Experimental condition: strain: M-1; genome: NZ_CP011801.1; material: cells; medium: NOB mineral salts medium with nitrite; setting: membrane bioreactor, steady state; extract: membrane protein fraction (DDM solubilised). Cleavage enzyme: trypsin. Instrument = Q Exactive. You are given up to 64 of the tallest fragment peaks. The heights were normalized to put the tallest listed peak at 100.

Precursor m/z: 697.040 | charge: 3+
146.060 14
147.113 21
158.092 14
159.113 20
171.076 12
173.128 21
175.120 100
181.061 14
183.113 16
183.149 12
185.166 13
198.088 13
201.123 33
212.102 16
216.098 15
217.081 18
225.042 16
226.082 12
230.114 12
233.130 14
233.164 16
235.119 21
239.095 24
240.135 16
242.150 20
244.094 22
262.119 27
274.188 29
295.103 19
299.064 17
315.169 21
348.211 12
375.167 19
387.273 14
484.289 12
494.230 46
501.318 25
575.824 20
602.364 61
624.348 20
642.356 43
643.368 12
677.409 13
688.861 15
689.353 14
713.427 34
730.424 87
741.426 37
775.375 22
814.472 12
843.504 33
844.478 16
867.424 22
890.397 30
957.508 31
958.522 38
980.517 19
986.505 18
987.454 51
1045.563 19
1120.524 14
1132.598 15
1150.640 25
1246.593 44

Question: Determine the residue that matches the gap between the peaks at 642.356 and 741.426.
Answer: Gap of 99.070 observed, consistent with residue mass 99.068 for valine (V).

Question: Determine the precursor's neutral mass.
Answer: Evaluating 3 × (m/z − 1.00728) gives 2088.098 Da.

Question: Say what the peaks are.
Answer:
- y1 +R, 175.12
- y2 +V, 274.19
- y3 +I, 387.27
- y4 +N, 501.32
- y5 +T, 602.36
- y6 +Q, 730.42
- y7 +I, 843.50
- y8 +D, 958.52
- y9 +S, 1045.56
- y10 +S, 1132.60
- b4, 484.29
- b6 +GT, 642.36
- b7 +V, 741.43
- b9 +TD, 957.51
- b12 +SSD, 1246.59
- y1-17, 158.09
- y18-18^2, 986.51
- b6-18, 624.35
- a7, 713.43
- internal TV-28, 173.13
- internal TV-18, 183.11
- internal TN-18, 198.09
- internal TV, 201.12
- internal QT-18, 212.10
- internal TN, 216.10
- internal TD, 217.08
- internal QT, 230.11
- internal IQ, 242.15

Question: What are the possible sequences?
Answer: VRDLGTVTDSSDIQTNIVR (firm)

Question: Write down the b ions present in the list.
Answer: b4, b6, b7, b9 and b12.

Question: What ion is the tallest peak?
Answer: m/z 175.120 is labelled y1, which refers to the last residue (R), charge 1+.

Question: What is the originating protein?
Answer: Acriflavin resistance protein acrB (acrB, A0A0K2G7X4), residues 256 to 274.